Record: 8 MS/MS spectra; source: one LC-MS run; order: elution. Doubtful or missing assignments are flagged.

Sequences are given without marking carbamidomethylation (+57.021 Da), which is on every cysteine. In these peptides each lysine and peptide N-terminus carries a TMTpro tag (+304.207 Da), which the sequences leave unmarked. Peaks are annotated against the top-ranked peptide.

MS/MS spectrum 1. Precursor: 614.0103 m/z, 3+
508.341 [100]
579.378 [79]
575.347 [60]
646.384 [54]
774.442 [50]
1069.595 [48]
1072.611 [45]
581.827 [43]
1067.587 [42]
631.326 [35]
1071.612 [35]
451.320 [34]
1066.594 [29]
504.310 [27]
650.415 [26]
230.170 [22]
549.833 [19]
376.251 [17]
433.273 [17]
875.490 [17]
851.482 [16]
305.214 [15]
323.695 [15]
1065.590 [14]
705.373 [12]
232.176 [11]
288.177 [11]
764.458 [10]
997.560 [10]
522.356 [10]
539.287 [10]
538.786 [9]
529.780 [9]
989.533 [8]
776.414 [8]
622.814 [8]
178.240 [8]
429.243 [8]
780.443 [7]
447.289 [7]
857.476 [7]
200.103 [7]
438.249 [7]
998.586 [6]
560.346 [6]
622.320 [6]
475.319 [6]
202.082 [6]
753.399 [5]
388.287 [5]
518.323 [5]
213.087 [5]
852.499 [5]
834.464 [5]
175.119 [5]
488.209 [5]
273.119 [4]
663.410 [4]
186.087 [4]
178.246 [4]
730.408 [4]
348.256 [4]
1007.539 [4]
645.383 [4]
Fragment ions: {"y2": 508.341, "y3": 579.378, "b3": 575.347, "b4": 646.384, "b5": 774.442, "y1": 451.320, "b2": 504.310, "y4": 650.415, "b1": 433.273, "b6": 875.490, "y6": 851.482, "intact tag": 305.214, "y5": 764.458, "b7": 989.533, "b6-H2O": 857.476, "int AQ": 200.103, "int NS": 202.082, "y6-NH3": 834.464, "int SNA": 273.119, "int NA": 186.087}
Peptide call: QAAAQTNSNAAGK
Confidence: 99%
Also possible: -
Mass error: -0.3 ppm
Species: Homo sapiens
Neutral mass: 1839.009 Da

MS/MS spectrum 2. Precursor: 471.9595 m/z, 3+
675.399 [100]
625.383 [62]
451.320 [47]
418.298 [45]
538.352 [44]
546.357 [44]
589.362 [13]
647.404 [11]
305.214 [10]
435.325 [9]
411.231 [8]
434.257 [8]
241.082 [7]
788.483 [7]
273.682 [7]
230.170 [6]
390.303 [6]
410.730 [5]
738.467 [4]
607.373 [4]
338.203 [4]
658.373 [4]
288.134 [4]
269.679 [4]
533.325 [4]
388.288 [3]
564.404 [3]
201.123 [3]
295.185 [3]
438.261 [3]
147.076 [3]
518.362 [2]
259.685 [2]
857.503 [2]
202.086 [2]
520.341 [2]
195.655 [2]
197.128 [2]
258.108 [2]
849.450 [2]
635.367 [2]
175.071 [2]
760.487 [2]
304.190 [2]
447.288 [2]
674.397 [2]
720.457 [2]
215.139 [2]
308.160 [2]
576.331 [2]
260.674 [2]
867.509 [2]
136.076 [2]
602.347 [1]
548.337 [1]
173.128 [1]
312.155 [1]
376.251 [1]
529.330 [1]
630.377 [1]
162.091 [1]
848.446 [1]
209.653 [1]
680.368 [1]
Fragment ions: {"b3": 675.399, "y3": 625.383, "y1": 451.320, "b1": 418.298, "y2": 538.352, "b2": 546.357, "a3": 647.404, "intact tag": 305.214, "y5 2+": 434.257, "b4": 788.483, "a1": 390.303, "y4": 738.467, "y3-H2O": 607.373, "b3-NH3": 658.373, "y2 2+": 269.679, "int LS": 201.123, "int SS-CO": 147.076, "a2": 518.362, "b5-H2O": 857.503, "y2-H2O": 520.341, "int QE": 258.108, "int SS": 175.071, "a4": 760.487, "y3-H2O 2+": 304.190, "y4-H2O": 720.457, "y2-H2O 2+": 260.674, "y5": 867.509, "int LS-CO": 173.128, "b2-NH3": 529.330}
Peptide call: LQELSSK picked at isotope +1
Confidence: 99%
Also possible: -
Species: Homo sapiens
Neutral mass: 1412.857 Da (M+1 peak)

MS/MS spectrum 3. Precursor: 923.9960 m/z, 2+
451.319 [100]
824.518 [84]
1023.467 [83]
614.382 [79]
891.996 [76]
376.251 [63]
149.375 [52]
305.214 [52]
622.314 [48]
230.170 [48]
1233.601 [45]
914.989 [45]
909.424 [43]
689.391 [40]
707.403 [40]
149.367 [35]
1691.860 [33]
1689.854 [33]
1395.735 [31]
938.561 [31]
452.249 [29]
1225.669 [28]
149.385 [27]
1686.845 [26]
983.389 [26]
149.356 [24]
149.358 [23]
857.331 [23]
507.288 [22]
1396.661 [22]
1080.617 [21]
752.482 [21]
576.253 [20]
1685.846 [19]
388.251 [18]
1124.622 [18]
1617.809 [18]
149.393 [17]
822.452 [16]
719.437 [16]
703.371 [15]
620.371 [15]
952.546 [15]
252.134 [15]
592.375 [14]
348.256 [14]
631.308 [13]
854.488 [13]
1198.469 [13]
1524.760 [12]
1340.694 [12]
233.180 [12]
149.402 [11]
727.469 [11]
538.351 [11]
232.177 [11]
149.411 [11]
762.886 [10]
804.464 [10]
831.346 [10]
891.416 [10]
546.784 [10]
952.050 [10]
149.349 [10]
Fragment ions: {"y1": 451.319, "y4": 824.518, "b6": 1023.467, "y2": 614.382, "intact tag": 305.214, "b2": 622.314, "b8": 1233.601, "prec-H2O 2+": 914.989, "b5": 909.424, "y5": 938.561, "y8": 1225.669, "b1": 507.288, "b9": 1396.661, "y7": 1124.622, "y9": 1340.694, "y3": 727.469, "b5-H2O": 891.416}
Peptide call: W(+15.99)DTGENPIYK
Confidence: 90%
Also possible: -
Mass error: +0.9 ppm
Species: Homo sapiens
Neutral mass: 1845.977 Da

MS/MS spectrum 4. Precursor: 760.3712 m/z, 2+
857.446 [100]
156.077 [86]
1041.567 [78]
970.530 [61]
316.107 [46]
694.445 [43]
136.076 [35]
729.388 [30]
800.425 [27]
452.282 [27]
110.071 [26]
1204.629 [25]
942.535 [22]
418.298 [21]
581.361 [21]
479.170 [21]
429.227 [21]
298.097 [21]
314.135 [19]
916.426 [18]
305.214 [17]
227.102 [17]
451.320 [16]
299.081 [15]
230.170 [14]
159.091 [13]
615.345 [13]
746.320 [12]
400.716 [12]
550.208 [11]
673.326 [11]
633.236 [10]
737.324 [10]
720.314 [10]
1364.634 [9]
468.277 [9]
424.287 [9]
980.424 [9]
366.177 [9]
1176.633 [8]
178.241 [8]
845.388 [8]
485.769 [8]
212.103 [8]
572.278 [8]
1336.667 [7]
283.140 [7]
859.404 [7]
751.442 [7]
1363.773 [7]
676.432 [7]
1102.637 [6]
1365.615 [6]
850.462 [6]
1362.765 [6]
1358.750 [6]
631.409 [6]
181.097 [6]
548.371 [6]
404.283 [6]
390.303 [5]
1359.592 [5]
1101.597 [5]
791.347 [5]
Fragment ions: {"b5": 857.446, "y1": 156.077, "b7": 1041.567, "b6": 970.530, "y2": 316.107, "Y immonium": 136.076, "b3": 729.388, "b4": 800.425, "b1": 452.282, "H immonium": 110.071, "b8": 1204.629, "a6": 942.535, "y3": 479.170, "y2-H2O": 298.097, "intact tag": 305.214, "b2": 615.345, "y4": 550.208, "y6": 720.314, "a1": 424.287, "a8": 1176.633, "y7": 791.347}
Peptide call: FYNAGLAYCH
Confidence: 99%
Also possible: -
Mass error: +1.9 ppm
Species: Homo sapiens
Neutral mass: 1518.728 Da

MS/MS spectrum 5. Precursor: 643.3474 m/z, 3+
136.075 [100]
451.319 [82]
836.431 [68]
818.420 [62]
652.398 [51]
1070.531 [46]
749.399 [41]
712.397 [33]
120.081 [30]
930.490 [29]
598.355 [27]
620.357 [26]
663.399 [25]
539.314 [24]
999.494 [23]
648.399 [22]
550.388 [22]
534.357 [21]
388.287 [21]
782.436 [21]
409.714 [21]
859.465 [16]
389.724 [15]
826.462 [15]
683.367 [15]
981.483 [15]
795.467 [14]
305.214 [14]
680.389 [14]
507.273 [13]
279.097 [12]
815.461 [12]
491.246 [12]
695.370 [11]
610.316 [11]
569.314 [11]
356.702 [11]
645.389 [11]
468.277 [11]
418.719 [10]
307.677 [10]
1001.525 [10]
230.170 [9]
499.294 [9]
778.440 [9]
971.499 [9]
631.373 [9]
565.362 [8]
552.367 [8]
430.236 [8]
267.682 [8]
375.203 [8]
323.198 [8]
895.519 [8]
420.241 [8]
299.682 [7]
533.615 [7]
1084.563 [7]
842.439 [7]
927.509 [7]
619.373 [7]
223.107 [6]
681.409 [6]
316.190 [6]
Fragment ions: -
Peptide call: none found
Neutral mass: 1927.020 Da

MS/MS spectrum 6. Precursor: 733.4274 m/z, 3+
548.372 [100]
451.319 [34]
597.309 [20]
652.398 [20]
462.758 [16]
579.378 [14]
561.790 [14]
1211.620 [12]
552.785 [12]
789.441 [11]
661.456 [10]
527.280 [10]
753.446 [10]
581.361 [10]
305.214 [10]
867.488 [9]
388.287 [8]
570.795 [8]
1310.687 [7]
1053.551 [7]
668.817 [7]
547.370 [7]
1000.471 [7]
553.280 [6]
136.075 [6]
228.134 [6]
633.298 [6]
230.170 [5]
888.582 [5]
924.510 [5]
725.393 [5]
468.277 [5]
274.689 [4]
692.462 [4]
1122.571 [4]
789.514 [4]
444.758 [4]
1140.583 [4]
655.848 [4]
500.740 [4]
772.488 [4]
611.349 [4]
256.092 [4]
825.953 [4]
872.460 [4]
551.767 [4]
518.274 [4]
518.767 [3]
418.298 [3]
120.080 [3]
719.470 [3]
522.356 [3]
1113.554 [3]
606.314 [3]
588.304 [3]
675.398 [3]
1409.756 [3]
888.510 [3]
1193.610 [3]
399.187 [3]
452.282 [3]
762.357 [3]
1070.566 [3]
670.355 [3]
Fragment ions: {"y2": 548.372, "y1": 451.319, "b3": 652.398, "b9": 1211.620, "y3": 661.456, "b4": 753.446, "b2": 581.361, "intact tag": 305.214, "b5": 867.488, "b10": 1310.687, "b7": 1053.551, "Y immonium": 136.075, "int VQ": 228.134, "y5": 888.582, "b6": 924.510, "b1": 468.277, "y2 2+": 274.689, "b8-H2O": 1122.571, "y4": 789.514, "b8": 1140.583, "y4-NH3": 772.488, "b11": 1409.756, "b9-H2O": 1193.610}
Peptide call: YIATNGESAVVQLPK
Confidence: 99%
Also possible: -
Mass error: +0.0 ppm
Species: Homo sapiens
Neutral mass: 2197.260 Da

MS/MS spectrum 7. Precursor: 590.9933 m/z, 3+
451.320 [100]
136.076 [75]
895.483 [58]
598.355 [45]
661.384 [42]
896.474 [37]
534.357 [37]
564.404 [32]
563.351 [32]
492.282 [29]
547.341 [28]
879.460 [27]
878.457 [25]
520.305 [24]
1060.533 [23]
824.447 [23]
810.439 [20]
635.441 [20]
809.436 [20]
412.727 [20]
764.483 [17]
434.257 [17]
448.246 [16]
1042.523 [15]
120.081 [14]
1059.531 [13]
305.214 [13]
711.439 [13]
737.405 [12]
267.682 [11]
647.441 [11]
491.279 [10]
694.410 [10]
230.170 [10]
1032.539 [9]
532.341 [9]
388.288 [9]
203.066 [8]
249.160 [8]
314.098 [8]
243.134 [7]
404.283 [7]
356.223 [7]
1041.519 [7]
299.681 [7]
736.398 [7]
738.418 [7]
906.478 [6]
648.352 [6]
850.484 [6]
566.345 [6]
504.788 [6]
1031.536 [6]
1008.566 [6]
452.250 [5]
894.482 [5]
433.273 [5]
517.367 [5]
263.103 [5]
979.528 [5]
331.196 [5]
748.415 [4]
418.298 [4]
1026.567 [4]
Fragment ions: {"y1": 451.320, "Y immonium": 136.076, "y2": 598.355, "b5": 896.474, "y2-CH4SO": 534.357, "b2": 547.341, "b5-H2O isotope": 879.460, "b5-H2O": 878.457, "b6 isotope": 1060.533, "b4 isotope": 810.439, "b4": 809.436, "b1": 434.257, "b6-H2O isotope": 1042.523, "F immonium": 120.081, "b6": 1059.531, "intact tag": 305.214, "y3": 711.439, "y2-CH4SO 2+": 267.682, "y3-CH4SO": 647.441, "b3": 694.410, "a6 isotope": 1032.539, "y3 2+": 356.223, "b6-H2O": 1041.519, "y2 2+": 299.681, "a6": 1031.536}
Peptide call: EIFDSYIM(+15.99)K picked at isotope +1
Confidence: 99%
Also possible: -
Species: Homo sapiens
Neutral mass: 1769.958 Da (M+1 peak)

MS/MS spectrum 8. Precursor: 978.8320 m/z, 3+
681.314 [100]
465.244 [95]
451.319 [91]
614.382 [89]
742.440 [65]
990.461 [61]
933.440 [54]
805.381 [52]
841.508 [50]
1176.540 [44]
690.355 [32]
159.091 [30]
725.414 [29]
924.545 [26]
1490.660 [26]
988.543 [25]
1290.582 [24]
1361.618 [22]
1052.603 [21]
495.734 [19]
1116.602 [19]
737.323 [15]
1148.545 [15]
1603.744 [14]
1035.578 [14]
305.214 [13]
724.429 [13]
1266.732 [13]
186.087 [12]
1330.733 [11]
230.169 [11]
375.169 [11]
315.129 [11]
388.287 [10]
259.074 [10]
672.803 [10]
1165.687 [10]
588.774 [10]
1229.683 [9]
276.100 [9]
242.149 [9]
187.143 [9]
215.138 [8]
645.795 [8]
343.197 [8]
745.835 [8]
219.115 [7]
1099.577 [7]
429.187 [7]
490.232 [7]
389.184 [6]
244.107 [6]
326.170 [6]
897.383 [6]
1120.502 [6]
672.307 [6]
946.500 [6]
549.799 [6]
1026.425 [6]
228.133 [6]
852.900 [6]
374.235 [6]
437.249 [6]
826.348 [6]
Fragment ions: {"b1": 465.244, "y1": 451.319, "y2": 614.382, "y3": 742.440, "b6": 990.461, "b5": 933.440, "b4": 805.381, "y4": 841.508, "b7": 1176.540, "b3": 690.355, "W immonium": 159.091, "y3-NH3": 725.414, "y5-CH4SO": 924.545, "b10": 1490.660, "y5": 988.543, "b8": 1290.582, "b9": 1361.618, "y6-CH4SO": 1052.603, "y6": 1116.602, "a7": 1148.545, "b11": 1603.744, "intact tag": 305.214, "y3-H2O": 724.429, "y8-CH4SO": 1266.732, "int QG": 186.087, "y8": 1330.733, "int QM(+15.99)V": 375.169, "int NAE": 315.129, "y7-CH4SO": 1165.687, "y7": 1229.683, "int QM(+15.99)": 276.100, "int LQ": 242.149, "int IT-CO": 187.143, "int IT": 215.138, "int TLQ": 343.197, "y6-NH3": 1099.577, "int GWNA": 429.187, "int TLQM(+15.99)": 490.232, "int LQM(+15.99)": 389.184, "int GW": 244.107, "int VQ": 228.133, "a1": 437.249}
Peptide call: CPQDQGWNAEITLQM(+15.99)VQYK picked at isotope +1
Confidence: 99%
Also possible: -
Species: Homo sapiens
Neutral mass: 2933.474 Da (M+1 peak)

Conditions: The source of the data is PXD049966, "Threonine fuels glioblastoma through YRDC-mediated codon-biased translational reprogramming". The biological source of the sample is Homo sapiens. The study asks how threonine and the tRNA t6A-modifying enzyme YRDC support elevated translation in glioblastoma stem cells. Proteomes of patient-derived glioblastoma stem cells grown in control or threonine-altered medium were compared using multiplexed TMTpro labelling. Cell pellets lysed in NP-40 buffer with protease and phosphatase inhibitors; 50 µg protein trypsin-digested, TMTpro labelled, fractionated, and analysed on an Orbitrap Fusion Lumos with MS2 acquisition. Experimental condition: strain: GSC456; material: glioblastoma stem cells; health: glioblastoma; fraction: 04. Protease used: trypsin. Acquired on Orbitrap Fusion Lumos with HCD.